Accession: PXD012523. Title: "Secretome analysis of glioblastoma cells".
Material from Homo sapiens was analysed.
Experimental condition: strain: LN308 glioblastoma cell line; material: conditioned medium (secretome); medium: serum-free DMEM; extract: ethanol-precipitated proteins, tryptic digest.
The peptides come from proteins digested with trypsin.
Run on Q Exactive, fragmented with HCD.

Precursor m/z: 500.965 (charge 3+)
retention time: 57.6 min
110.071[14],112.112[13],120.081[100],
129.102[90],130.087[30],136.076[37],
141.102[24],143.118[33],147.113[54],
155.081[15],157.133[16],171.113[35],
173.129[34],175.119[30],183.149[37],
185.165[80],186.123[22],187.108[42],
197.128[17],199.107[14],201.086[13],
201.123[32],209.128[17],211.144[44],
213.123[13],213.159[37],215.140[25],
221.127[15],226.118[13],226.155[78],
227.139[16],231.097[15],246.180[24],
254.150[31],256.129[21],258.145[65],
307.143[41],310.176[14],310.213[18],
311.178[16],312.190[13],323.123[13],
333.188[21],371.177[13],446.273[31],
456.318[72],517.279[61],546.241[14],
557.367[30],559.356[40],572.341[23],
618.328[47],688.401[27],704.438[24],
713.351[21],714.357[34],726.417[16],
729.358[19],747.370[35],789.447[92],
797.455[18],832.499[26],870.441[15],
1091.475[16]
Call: [Carbamidomethyl]-ISKVSPGAFTPLVK [0.80]; ISK[Carbamidomethyl]VSPGAFTPLVK [0.05]
Source protein: Decorin (DCN, P07585); Taxon: Homo sapiens
Fragment ions under the best match:
m/z 147.11: y1
m/z 246.18: y2
m/z 456.32: y4
m/z 557.37: y5
m/z 704.44: y6
m/z 832.50: y8
m/z 171.11: b1
m/z 258.15: b2
m/z 572.34: b5
m/z 726.42: b7
m/z 797.46: b8
m/z 129.10: y1-H2O
m/z 130.09: y1-NH3
m/z 143.12: a1
m/z 226.12: int(PGA)
m/z 310.21: int(PLV)
m/z 312.19: int(TPL)
m/z 120.08: F immonium